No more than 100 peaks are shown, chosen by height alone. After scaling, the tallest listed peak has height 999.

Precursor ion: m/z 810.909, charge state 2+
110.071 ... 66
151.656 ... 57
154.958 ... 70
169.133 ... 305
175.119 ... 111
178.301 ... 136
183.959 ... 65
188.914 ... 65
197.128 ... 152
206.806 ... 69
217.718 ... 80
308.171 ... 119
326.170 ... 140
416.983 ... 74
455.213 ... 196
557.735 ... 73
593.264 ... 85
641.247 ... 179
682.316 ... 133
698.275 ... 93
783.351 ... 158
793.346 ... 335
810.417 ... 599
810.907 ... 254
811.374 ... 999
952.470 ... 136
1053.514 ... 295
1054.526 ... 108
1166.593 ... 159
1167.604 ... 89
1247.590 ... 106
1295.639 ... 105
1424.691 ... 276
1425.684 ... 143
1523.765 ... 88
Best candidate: PVEELTEEEKYVR, very high
Chemical formula: C71H113N17O26
Monoisotopic mass: 1619.8043 Da
Intensity explained: 42%
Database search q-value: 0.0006
Measured neutral mass: 1619.803 Da
Fragment annotation:
169.133 → a2
1053.514 → y8
1424.691 → y11
810.907 → precursor^2+
455.213 → b4
1166.593 → y9
197.128 → b2
1425.684 → y11 isotope
326.170 → b3
952.470 → y7
175.119 → y1
1054.526 → y8 isotope
1295.639 → y10
1167.604 → y9 isotope
1523.765 → y12

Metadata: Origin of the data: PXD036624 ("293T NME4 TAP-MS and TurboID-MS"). This one is from Homo sapiens. Conditions of this sample: strain: HEK293T; material: cells; treatment: bait: NME4. Digest: trypsin. Data were collected with HCD fragmentation on Q Exactive HF.